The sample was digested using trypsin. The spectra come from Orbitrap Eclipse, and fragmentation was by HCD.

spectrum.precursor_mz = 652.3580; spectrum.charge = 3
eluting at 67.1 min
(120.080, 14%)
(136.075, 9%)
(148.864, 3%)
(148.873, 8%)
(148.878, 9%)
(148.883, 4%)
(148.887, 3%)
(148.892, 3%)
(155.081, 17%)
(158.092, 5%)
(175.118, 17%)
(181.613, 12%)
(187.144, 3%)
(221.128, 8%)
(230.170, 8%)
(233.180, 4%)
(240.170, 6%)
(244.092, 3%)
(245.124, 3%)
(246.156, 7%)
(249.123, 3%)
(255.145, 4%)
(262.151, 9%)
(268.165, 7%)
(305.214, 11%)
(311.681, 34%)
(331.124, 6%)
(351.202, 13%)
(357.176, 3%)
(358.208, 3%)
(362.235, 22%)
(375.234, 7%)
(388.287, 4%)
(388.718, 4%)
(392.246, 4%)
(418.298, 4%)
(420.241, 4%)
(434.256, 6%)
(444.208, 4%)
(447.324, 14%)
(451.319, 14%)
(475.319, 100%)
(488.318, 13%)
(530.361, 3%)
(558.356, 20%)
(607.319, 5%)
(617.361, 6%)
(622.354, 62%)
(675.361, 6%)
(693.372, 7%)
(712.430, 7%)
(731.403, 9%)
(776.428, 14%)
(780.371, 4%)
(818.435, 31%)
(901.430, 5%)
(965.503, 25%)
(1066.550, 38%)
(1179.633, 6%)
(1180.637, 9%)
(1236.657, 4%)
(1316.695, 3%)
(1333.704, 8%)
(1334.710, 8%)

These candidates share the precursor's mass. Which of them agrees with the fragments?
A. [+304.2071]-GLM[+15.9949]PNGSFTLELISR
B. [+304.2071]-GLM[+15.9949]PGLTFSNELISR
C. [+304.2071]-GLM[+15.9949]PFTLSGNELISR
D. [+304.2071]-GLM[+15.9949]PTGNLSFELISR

Best fit: B

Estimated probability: 99%
Labelled peaks:
120.080,imm(F)
155.081,int PG
158.092,y1-17
175.118,y1
221.128,int TF-28
244.092,int NE
245.124,y2-17
249.123,int TF
262.151,y2
268.165,int PGL
305.214,whole tag
331.124,int SNE
357.176,int NEL
358.208,y3-17
362.235,b1
375.234,y3
444.208,int SNEL
447.324,a2
475.319,b2
488.318,y4
558.356,b3-64
617.361,y5
622.354,b3
712.430,b5-64
731.403,y6
776.428,b5
818.435,y7
965.503,y8
1066.550,y9
1179.633,y10
1236.657,y11
1333.704,y12
1334.710,y12 13C